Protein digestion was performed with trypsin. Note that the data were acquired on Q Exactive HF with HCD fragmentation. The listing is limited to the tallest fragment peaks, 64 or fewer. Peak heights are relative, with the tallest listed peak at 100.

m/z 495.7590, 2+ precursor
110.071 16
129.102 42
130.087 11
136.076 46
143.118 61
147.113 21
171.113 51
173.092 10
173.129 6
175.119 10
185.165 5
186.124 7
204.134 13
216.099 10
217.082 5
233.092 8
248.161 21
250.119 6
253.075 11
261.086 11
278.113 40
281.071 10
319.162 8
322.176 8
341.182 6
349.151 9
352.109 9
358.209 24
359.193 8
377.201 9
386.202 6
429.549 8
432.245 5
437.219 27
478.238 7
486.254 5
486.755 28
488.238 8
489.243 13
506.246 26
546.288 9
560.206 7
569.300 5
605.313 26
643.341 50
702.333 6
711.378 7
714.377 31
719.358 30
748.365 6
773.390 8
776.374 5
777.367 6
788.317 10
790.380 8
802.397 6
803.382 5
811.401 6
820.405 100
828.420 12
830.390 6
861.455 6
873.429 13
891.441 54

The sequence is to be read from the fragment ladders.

The neutral mass is 989.503 Da for the 2+ precursor at m/z 495.7590.

y series | from C-terminus | start H2O + H+ (19.018):
y1 147.113: +128.095 = K
y2 248.161: +101.048 = T
y3 377.201: +129.040 = E
y4 506.246: +129.045 = E
y5 605.313: +99.067 = V
y6 719.358: +114.045 = N
y7 820.405: +101.047 = T
y8 891.441: +71.036 = A
Whole peptide (MH+) minus the last y ion: 99.07 = V

b ions in order from the N-terminus, measured from a proton (1.007):
b2 171.113: +170.106 = maybe A + V, or G + L/I; order not shown
b4 386.202: +215.089 = maybe N + T, or Q + S; order not shown

It matches VATNVEETK, which is 989.503 Da by calculation.

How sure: 0.99
Ions assigned: 820.405 = y_7, 143.118 = a_2, 891.441 = y_8, 171.113 = b_2, 129.102 = y_1-H2O, 719.358 = y_6, 486.755 = precursor-H2O^2, 437.219 = y_8-H2O^2, 605.313 = y_5, 506.246 = y_4, 358.209 = a_4, 147.113 = y_1, 248.161 = y_2, 873.429 = y_8-H2O, 130.087 = y_1-NH3, 216.099 = internal-TN, 173.092 = internal-AT, 377.201 = y_3, 488.238 = y_4-H2O, 359.193 = y_3-H2O, 702.333 = y_6-NH3, 802.397 = y_7-H2O, 386.202 = b_4, 803.382 = y_7-NH3